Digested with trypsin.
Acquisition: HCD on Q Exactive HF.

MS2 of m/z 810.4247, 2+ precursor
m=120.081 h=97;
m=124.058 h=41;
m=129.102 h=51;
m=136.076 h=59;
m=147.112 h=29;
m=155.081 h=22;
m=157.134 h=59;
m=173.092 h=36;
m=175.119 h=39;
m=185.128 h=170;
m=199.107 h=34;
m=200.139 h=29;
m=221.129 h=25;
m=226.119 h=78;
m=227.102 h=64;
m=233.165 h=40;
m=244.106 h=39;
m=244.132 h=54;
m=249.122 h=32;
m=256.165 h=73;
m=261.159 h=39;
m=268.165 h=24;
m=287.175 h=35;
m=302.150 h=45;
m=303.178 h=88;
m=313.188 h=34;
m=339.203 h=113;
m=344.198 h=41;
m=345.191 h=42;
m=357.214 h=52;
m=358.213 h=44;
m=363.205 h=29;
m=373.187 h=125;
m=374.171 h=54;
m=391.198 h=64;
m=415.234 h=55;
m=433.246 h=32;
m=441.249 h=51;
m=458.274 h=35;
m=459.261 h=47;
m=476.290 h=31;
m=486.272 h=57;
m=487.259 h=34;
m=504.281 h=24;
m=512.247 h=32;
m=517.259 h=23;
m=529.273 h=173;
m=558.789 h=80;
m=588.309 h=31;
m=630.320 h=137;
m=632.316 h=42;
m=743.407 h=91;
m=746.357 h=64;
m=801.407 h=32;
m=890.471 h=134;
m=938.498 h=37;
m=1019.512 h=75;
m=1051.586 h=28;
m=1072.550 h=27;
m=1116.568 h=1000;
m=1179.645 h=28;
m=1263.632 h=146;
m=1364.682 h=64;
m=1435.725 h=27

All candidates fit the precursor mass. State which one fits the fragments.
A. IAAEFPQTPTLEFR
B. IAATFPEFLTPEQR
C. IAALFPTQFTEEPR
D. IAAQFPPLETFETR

B fits best.

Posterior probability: 0.99
Peak identities:
175.119: y1
303.178: y2
529.273: y4
630.320: y5
743.407: y6
890.471: y7
1019.512: y8
1116.568: y9
558.789: y9(2+)
1263.632: y10
632.316: y10(2+)
1364.682: y11
1435.725: y12
185.128: b2
256.165: b3
357.214: b4
504.281: b5
512.247: y4-17
339.203: b4-18
486.272: b5-18
157.134: a2
476.290: a5
155.081: int AT-18
173.092: int AT
199.107: int TP
221.129: int TF-28
227.102: int PE
233.165: int FL-28
249.122: int TF
261.159: int FL
374.171: int FPE
391.198: int AATF
459.261: int FLTP
120.081: imm(F)